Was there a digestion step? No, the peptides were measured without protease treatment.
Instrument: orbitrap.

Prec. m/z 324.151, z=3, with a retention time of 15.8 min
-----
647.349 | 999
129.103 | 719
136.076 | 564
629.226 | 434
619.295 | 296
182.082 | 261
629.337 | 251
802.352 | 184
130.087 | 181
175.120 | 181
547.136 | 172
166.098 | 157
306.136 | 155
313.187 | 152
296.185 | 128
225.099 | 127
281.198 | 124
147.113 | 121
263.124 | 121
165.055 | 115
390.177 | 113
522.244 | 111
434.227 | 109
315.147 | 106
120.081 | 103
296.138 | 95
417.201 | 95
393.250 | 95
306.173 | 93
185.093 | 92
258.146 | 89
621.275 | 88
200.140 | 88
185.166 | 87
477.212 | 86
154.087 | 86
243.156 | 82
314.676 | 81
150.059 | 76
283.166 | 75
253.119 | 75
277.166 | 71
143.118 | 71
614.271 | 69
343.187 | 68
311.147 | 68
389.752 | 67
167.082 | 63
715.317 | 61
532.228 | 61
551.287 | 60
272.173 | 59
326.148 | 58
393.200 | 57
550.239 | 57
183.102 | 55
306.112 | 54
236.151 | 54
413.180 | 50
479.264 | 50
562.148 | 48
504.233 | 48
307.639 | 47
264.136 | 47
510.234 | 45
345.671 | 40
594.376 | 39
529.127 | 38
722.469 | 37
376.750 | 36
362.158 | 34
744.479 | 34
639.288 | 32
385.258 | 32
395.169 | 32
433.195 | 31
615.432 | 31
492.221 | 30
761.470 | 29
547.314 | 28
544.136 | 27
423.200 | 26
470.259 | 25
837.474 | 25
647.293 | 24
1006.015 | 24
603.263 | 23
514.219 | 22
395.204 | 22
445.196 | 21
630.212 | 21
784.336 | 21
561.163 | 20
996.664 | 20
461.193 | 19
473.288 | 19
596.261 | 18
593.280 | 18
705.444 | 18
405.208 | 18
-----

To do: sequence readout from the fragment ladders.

In neutral form, the 3+ precursor at m/z 324.151 has a mass of 969.431 Da.

y ladder from the C-terminus, baseline water + proton = 19.018:
y1 182.082: +163.064 = Y
y2 253.119: +71.037 = A
y3 390.177: +137.058 = H
y4 477.212: +87.035 = S
y5 614.271: +137.059 = H
y6 715.317: +101.046 = T
y7 802.352: +87.035 = S
From the last y ion to the intact peptide (MH+): 168.09 = perhaps A + P (order unknown)

That gives [168.09]STHSHAY; these steps do not settle the rest.

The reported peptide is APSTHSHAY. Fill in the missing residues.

168.09 = AP (calculated 168.090)
Whole peptide: calculated 969.430 Da, measured 969.431.

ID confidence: secure
Peak assignments:
136.08,imm. Y
182.08,y1
253.12,y2
307.64,y5^2+
390.18,y3
477.21,y4
596.26,y5-H2O
614.27,y5
715.32,y6
784.34,y7-H2O
802.35,y7